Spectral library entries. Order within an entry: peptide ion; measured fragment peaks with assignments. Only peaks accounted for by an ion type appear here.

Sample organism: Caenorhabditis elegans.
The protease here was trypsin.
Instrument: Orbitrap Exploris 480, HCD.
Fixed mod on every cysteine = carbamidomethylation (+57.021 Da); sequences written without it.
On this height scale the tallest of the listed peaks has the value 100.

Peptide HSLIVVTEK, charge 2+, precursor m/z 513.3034
(129.10 66) = y1-H2O
(130.09 50) = y1-NH3
(147.11 86) = y1
(197.10 16) = a2
(225.10 100) = b2
(258.15 25) = y2-H2O
(276.15 20) = y2
(338.18 21) = b3
(377.20 44) = y3
(451.27 36) = b4
(504.30 89) = p-H2O^2+
(550.33 27) = b5
(688.42 35) = y6
(732.44 19) = b7-H2O
(801.51 37) = y7
(888.54 67) = y8
Certainty: 99%